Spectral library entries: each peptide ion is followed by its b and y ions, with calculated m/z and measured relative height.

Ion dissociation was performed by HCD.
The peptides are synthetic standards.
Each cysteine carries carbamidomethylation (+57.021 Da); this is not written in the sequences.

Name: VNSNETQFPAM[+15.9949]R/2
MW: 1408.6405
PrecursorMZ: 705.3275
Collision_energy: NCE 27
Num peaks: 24
175.1190 5 y1
214.1186 26 b2
301.1506 8 b3
322.1544 4 y2
393.1915 5 y3
415.1936 3 b4
433.7131 1 y7 2+
490.2442 100 y4
498.2344 2 y8 2+
544.2361 10 b5
555.2559 2 y9 2+
598.7719 5 y10 2+
637.3126 52 y5
645.2839 3 b6
655.7933 5 y11 2+
765.3712 25 y6
773.3424 5 b7
866.4189 45 y7
920.4108 8 b8
995.4615 18 y8
1109.5044 13 y9
1196.5365 28 y10
1235.5361 1 b11
1310.5793 2 y11

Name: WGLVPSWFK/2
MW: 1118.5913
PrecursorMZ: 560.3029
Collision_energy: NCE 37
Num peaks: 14
147.1128 12 y1
244.1080 78 b2
294.1812 27 y2
332.6763 4 y5 2+
357.1921 28 b3
456.2605 2 b4
480.2605 22 y3
567.2925 13 y4
640.3453 2 b6
664.3453 100 y5
763.4138 15 y6
826.4246 1 b7
876.4978 4 y7
933.5193 14 y8

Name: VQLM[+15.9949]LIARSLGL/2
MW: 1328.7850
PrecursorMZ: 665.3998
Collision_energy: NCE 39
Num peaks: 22
132.1019 6 y1
189.1234 10 y2
228.1343 100 b2
302.2074 1 y3
341.2183 24 b3
365.2345 1 y7 2+
471.2837 1 b8 2+
488.2537 6 b4
514.7997 1 b9 2+
545.3406 15 y5
601.3378 2 b5
616.3777 53 y6
714.4219 3 b6
729.4617 48 y7
785.4590 1 b7
842.5458 52 y8
941.5601 1 b8
989.5812 13 y9
1028.5922 1 b9
1102.6653 10 y10
1198.6976 1 b11
1230.7239 1 y11